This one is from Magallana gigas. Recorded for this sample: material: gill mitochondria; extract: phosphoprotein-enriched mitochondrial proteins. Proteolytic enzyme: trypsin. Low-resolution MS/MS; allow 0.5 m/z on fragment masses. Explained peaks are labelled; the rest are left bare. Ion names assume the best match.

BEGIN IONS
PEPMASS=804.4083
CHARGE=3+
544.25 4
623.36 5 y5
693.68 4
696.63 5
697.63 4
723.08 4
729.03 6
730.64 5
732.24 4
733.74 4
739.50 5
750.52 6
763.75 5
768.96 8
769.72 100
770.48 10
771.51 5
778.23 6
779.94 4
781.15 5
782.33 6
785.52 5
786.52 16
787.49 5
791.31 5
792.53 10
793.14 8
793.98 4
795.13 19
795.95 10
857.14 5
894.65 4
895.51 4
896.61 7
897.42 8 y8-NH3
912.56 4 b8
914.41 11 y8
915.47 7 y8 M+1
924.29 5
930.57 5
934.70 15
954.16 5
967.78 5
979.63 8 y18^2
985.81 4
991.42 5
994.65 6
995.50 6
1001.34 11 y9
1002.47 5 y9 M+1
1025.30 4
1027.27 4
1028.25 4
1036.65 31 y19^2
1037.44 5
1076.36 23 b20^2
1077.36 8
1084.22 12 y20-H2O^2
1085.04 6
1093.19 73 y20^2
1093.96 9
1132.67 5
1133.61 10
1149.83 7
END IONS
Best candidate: ILLNDDDLLKEGASGSFAQYNK (99%)
Mods: none | Formula: C106H167N27O37 | Calculated mass: 2410.2016 Da | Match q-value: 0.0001 | Neutral mass: 2410.203 Da